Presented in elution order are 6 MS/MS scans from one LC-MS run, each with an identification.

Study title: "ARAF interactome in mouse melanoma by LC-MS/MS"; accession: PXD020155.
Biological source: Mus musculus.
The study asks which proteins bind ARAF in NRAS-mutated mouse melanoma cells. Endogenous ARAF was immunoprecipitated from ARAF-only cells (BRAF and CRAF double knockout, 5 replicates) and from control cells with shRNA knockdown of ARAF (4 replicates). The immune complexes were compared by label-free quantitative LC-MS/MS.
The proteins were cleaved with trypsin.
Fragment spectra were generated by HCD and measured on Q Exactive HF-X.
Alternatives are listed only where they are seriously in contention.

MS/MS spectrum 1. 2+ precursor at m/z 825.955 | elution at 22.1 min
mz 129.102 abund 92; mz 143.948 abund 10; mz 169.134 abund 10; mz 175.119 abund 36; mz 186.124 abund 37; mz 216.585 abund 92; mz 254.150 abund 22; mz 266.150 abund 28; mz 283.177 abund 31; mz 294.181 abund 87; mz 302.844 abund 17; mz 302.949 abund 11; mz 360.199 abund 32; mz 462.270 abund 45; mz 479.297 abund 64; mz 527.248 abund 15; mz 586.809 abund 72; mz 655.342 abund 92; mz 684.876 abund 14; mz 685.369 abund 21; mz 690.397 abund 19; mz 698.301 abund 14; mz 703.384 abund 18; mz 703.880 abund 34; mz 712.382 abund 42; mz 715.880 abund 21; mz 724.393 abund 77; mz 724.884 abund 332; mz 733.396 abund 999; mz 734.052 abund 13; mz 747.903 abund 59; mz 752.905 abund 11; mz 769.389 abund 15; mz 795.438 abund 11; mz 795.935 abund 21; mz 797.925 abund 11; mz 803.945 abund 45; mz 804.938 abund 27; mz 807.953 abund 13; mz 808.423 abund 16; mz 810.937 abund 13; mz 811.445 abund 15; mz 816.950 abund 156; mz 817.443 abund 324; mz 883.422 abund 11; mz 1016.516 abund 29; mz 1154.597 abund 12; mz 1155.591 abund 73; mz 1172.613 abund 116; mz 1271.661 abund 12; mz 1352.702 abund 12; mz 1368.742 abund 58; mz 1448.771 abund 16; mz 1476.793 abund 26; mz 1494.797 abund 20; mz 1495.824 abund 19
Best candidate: GKPPVPNSTVSARGQR
Conf.: fairly confident, 90%
Alternative assignments: -
Backbone bonds with an ion: 6 of 15 | Protein: Treacle protein (Tcof1, O08784) | Protein's organism: Mus musculus | Order not fixed by the main ion series: G1-K2, P4-V5, P6-N7, S8-R13, G14-Q15
Ion assignments: 175.119 is y1 | 360.199 is y3 | 1172.613 is y11 | 586.809 is y11^2 | 1368.742 is y13 | 684.876 is y13^2 | 733.396 is y14^2 | 186.124 is b2 | 283.177 is b3 | 479.297 is b5 | 690.397 is b7 | 1476.793 is b15 | 1154.597 is y11-H2O | 1155.591 is y11-NH3 | 1448.771 is y14-NH3 | 724.393 is y14-H2O^2 | 724.884 is y14-NH3^2 | 266.150 is b3-NH3 | 462.270 is b5-NH3 | 816.950 is prec-H2O^2 | 817.443 is prec-NH3^2 | 294.181 is int(PPV)

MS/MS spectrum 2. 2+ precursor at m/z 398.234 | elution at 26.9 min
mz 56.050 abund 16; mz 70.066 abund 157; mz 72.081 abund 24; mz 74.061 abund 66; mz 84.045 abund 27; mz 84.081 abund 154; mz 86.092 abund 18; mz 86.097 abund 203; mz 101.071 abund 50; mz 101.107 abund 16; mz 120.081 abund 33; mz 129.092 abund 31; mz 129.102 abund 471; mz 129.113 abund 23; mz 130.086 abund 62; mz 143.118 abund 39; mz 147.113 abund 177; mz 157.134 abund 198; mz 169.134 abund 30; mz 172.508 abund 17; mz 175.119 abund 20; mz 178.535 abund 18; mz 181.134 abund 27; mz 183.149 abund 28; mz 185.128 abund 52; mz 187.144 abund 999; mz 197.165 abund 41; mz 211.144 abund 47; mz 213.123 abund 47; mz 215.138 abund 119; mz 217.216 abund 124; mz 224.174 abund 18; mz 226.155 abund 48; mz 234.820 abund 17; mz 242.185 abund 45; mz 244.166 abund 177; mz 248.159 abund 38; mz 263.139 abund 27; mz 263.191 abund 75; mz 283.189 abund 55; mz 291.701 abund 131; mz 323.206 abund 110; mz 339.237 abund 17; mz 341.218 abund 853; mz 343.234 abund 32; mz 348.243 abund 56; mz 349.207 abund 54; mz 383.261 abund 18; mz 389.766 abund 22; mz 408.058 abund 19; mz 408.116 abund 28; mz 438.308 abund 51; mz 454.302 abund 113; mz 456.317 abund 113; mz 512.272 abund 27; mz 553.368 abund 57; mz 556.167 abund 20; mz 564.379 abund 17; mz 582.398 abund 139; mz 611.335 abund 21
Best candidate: AIVYTTK
Conf.: fairly confident, 90%
Alternative assignments: -
Backbone bonds with an ion: 5 of 6 | Protein: DNA-directed RNA polymerase I subunit RPA1 (Polr1a, O35134) | Protein's organism: Mus musculus | Order not fixed by the main ion series: A1-I2
Ion assignments: 147.113 is y1 | 248.159 is y2 | 349.207 is y3 | 512.272 is y4 | 611.335 is y5 | 185.128 is b2 | 129.102 is y1-H2O | 130.086 is y1-NH3 | 157.134 is a2 | 72.081 is V immonium | 74.061 is T immonium | 84.081 is K-NH3 immonium | 86.097 is L/I immonium | 101.107 is K immonium
Probably mixed in: TLKLPPK, 2+, precursor 398.77. Ions: 215.138 is b2 | 244.166 is y2 | 341.218 is y3 | 343.234 is b3 | 454.302 is y4 | 456.317 is b4 | 553.368 is b5 | 582.398 is y5

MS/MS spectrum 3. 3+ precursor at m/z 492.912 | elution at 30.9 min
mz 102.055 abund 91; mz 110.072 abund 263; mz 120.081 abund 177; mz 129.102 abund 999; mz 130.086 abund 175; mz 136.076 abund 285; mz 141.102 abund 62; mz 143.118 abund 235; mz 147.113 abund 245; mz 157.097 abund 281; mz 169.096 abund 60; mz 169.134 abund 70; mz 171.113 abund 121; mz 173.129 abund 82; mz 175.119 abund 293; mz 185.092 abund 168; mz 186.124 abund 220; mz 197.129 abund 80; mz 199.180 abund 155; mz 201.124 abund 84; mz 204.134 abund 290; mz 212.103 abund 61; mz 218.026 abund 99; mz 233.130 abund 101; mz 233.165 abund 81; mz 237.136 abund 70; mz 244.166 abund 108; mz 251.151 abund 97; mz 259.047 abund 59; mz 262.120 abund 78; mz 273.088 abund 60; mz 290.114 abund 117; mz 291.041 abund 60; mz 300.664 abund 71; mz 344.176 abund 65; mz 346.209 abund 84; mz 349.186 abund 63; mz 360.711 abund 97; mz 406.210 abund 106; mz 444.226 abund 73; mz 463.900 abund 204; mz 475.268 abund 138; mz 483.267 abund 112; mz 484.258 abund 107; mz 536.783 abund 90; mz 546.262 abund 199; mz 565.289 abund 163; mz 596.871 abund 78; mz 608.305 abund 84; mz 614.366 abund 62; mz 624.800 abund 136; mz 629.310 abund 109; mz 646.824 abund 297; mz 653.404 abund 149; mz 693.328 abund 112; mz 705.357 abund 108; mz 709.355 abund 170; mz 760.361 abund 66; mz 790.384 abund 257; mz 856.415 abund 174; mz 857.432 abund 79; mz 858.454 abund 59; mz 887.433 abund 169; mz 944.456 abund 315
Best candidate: SPYGKGPPFNQER
Conf.: confident, 99%
Alternative assignments: -
Backbone bonds with an ion: 10 of 12 | Protein: Protein PRRC2C (Prrc2c, Q3TLH4) | Protein's organism: Mus musculus | Order not fixed by the main ion series: N10-E12
Ion assignments: 175.119 is y1 | 546.262 is y4 | 693.328 is y5 | 790.384 is y6 | 887.433 is y7 | 444.226 is y7^2 | 944.456 is y8 | 536.783 is y9^2 | 565.289 is y10^2 | 646.824 is y11^2 | 463.900 is y12^3 | 185.092 is b2 | 344.176 is b7^2 | 157.097 is a2 | 349.186 is int(YGK) | 406.210 is int(YGKG) | 102.055 is E immonium | 120.081 is F immonium | 136.076 is Y immonium

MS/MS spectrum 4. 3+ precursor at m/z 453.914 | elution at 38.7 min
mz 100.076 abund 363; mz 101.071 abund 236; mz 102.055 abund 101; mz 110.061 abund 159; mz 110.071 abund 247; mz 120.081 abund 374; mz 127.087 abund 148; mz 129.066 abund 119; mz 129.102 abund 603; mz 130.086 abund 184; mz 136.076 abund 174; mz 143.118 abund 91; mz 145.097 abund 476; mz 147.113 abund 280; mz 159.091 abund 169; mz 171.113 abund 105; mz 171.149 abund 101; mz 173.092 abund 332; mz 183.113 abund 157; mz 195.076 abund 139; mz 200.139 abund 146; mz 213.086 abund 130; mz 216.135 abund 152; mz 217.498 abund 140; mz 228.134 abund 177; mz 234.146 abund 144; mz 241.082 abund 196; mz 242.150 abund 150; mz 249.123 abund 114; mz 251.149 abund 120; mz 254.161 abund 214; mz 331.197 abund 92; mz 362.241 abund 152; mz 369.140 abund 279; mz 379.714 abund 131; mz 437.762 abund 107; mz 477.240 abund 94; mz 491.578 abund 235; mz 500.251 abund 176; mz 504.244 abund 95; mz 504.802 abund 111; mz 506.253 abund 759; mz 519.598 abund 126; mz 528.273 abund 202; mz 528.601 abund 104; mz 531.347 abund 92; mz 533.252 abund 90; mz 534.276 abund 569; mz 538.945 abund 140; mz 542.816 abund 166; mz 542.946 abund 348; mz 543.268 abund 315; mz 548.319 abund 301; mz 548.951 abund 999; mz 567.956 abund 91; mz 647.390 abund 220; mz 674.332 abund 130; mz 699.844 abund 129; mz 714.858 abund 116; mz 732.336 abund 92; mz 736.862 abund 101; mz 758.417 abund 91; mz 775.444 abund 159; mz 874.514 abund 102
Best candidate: EEQVVQVWSKK
Conf.: confident, 98%
Alternative assignments: -
Backbone bonds with an ion: 6 of 10 | Protein: Protein PRRC2C (Prrc2c, Q3TLH4) | Protein's organism: Mus musculus | Order not fixed by the main ion series: E1-V4, S9-K10
Ion assignments: 147.113 is y1 | 362.241 is y3 | 548.319 is y4 | 647.390 is y5 | 775.444 is y6 | 874.514 is y7 | 437.762 is y7^2 | 129.102 is y1-H2O | 130.086 is y1-NH3 | 758.417 is y6-NH3 | 379.714 is y6-NH3^2 | 542.816 is y9-NH3^2 | 241.082 is b2-H2O | 369.140 is b3-H2O | 102.055 is a1 | 101.071 is Q immonium | 159.091 is W immonium

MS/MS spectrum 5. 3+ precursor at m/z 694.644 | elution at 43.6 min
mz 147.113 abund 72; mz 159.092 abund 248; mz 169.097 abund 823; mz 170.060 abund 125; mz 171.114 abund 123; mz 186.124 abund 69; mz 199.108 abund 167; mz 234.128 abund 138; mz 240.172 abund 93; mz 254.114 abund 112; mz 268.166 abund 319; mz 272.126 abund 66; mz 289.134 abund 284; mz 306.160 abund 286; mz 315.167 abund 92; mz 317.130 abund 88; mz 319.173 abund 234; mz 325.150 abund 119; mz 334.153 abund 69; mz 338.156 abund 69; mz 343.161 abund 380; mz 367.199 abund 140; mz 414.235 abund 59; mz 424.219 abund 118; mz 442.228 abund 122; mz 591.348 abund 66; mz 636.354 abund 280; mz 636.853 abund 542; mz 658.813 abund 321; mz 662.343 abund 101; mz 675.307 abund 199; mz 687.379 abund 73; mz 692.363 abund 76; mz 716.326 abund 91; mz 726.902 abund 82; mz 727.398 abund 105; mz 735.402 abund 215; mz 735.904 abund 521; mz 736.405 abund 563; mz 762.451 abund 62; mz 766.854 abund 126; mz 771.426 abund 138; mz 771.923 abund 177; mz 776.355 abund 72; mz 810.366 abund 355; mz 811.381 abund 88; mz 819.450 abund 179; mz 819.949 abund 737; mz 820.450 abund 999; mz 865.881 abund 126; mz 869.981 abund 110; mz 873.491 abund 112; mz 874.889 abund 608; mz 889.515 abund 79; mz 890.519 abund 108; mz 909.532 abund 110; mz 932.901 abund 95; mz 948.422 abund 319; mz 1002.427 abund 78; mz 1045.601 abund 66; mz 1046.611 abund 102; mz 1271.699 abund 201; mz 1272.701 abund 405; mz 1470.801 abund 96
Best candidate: WFESTDGRTPETPSGDGSR
Conf.: confident, 99%
Alternative assignments: -
Backbone bonds with an ion: 9 of 18 | Protein: TRIO and F-actin-binding protein (Triobp, Q99KW3) | Protein's organism: Mus musculus | Order not fixed by the main ion series: G7-E11, P13-D16, G17-R19
Ion assignments: 319.173 is y3 | 675.307 is y7 | 338.156 is y7^2 | 776.355 is y8 | 658.813 is y13^2 | 716.326 is y14^2 | 766.854 is y15^2 | 810.366 is y16^2 | 874.889 is y17^2 | 948.422 is y18^2 | 334.153 is b2 | 865.881 is y17-H2O^2 | 306.160 is a2 | 343.161 is int(TPSG) | 159.092 is W immonium

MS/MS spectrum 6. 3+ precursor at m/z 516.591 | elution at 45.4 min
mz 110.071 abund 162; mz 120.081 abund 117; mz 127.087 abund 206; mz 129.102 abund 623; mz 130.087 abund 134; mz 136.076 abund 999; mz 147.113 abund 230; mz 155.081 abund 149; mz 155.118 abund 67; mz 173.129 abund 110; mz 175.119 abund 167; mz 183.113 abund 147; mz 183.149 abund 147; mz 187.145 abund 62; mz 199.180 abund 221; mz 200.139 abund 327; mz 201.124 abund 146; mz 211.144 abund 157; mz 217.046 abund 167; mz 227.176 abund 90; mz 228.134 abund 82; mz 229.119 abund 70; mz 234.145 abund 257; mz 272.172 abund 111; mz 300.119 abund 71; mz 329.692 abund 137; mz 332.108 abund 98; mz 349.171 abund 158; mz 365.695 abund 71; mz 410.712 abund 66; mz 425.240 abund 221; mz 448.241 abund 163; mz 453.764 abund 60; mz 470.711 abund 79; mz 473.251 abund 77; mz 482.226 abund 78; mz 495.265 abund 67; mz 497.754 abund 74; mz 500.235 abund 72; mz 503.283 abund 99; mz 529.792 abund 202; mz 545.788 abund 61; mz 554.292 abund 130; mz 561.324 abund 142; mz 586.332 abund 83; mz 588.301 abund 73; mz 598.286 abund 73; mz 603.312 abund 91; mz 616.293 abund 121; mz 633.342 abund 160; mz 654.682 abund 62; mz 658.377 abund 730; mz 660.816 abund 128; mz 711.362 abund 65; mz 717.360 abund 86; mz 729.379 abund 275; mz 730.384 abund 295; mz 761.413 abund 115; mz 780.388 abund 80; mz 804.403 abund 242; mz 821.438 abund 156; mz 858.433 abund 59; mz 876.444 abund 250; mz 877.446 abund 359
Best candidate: NLDDTIDDETLRK
Conf.: confident, 99%
Alternative assignments: -
Backbone bonds with an ion: 8 of 12 | Protein: Polyadenylate-binding protein 5 (Pabpc4l, G5E8X2) | Protein's organism: Mus musculus | Order not fixed by the main ion series: D8-R12
Ion assignments: 147.113 is y1 | 761.413 is y6 | 876.444 is y7 | 495.265 is y8^2 | 545.788 is y9^2 | 603.312 is y10^2 | 660.816 is y11^2 | 717.360 is y12^2 | 228.134 is b2 | 129.102 is y1-H2O | 130.087 is y1-NH3 | 858.433 is y7-H2O | 200.139 is a2
Probably mixed in: TKPDSSIYPLVDSK, 3+, precursor 517.28. Ions: 234.145 is y2 | 349.171 is y3 | 448.241 is y4 | 561.324 is y5 | 616.293 is b6 | 658.377 is y6 | 729.379 is b7 | 821.438 is y7